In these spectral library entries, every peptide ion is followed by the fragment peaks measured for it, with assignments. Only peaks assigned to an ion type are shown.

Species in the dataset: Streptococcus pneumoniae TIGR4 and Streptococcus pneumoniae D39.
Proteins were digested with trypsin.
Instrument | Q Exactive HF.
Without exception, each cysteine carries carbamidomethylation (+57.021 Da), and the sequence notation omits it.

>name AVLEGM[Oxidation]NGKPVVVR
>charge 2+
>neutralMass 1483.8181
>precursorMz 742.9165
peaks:
#1 (143.118 44) <a2>
#2 (171.112 54) <b2>
#3 (175.118 36) <y1>
#4 (274.182 13) <y2>
#5 (284.198 18) <b3>
#6 (569.374 100) <y5>
#7 (592.818 13) <y11-NH3^2>
#8 (601.318 16) <y11^2>
#9 (625.860 19) <y12-CH4SO^2>
#10 (657.872 12) <y12^2>
#11 (754.485 21) <y7>
#12 (868.539 21) <y8>
#13 (1008.594 44) <y10-CH4SO>
#14 (1137.633 20) <y11-CH4SO>
Match confidence: very strong, 99%